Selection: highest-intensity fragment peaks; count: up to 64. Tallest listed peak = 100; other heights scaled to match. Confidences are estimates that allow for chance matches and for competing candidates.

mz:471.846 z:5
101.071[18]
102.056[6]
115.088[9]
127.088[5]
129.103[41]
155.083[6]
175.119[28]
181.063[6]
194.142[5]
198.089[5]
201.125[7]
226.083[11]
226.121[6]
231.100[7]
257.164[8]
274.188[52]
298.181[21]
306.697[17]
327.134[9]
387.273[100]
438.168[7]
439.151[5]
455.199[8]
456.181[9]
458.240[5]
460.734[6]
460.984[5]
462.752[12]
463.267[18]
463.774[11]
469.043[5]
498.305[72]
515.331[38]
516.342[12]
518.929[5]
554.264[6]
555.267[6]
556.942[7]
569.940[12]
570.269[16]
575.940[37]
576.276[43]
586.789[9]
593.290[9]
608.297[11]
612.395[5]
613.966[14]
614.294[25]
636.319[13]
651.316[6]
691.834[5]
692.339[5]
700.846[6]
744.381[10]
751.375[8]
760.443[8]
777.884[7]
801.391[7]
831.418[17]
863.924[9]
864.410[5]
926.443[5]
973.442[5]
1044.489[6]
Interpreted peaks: y1 at 175.119 | y2 at 274.188 | y3 at 387.273 | y3++ at 194.142 | y4 at 515.331 | y5++ at 306.697 | b11++ at 593.290 | b17+++ at 614.294 | y2-NH3 at 257.164 | y4-NH3 at 498.305 | y5-NH3++ at 298.181 | b2-NH3 at 226.083 | b3-NH3 at 327.134 | b4-NH3 at 456.181 | b5-H2O at 554.264 | b14-NH3++ at 777.884 | a1 at 101.071 | int GP-CO at 127.088 | int GP at 155.083 | int PQ at 226.121 | int TE at 231.100 | immonium E at 102.056
Rank 1: QNTEVKAGDNKKEEDGPQIVR (90%)
Mods: none
Chemical formula: C97H163N31O37
Explained intensity: 51%
Cleavages seen: 6 of 20
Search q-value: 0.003
From protein: Ribosome hibernation promoting factor (hpf, A0A1M6BYM2)
Position in protein: 99-119

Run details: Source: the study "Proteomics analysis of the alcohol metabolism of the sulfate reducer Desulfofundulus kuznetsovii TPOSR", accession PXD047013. The biological source of the sample is Desulfofundulus sp. TPOSR. Conditions of this sample: strain: TPOSR (DSM 110707); genome: GCF_011393055.1; material: cells; treatment: lactate (20 mM) as electron donor; time: mid-exponential phase. Protein digestion was performed with trypsin. How were the spectra acquired? On Orbitrap Exploris 480, using HCD.